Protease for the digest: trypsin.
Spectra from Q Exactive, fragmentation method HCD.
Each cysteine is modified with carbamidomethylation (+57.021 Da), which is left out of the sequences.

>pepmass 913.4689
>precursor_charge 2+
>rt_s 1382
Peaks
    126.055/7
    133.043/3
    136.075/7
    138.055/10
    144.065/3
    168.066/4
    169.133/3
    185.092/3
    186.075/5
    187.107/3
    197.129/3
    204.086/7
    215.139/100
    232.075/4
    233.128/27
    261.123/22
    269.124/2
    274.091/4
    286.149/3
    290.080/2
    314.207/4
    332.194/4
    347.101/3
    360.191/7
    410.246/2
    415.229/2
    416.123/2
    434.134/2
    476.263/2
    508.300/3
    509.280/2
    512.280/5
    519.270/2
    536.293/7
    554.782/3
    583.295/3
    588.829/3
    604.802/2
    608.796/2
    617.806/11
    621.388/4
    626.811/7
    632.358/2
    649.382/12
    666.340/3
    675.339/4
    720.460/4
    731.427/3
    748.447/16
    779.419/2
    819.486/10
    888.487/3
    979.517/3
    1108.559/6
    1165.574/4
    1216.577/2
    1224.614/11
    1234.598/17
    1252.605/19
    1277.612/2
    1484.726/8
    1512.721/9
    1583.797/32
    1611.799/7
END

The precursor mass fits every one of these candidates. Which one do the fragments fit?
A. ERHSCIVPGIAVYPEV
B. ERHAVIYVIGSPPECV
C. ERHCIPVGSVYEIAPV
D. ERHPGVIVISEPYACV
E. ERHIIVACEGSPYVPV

Choose E, ERHIIVACEGSPYVPV. The matched b and y ions number 1 for A, 1 for B, 3 for C, 1 for D and 17 for E.

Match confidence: very high, 98%
Peak labels:
133.043: imm. C(cam)
136.075: imm. Y
185.092: int(SP)
197.129: y2-H2O
215.139: y2
232.075: int(AC)
233.128: int(PY-CO)
261.123: int(PY)
269.124: b2-NH3
286.149: b2
290.080: int(CE)
314.207: y3
347.101: int(CEG)
360.191: int(PYV)
434.134: int(CEGS)
508.300: a4
519.270: b4-NH3
536.293: b4
554.782: b9++
583.295: b10++
617.806: b11-H2O++
621.388: a5
626.811: b11++
632.358: b5-NH3
649.382: b5
666.340: b12-H2O++
675.339: b12++
731.427: b6-NH3
748.447: b6
819.486: b7
979.517: b8
1108.559: b9
1165.574: b10
1224.614: a11
1234.598: b11-H2O
1252.605: b11
1484.726: a13
1512.721: b13
1583.797: a14
1611.799: b14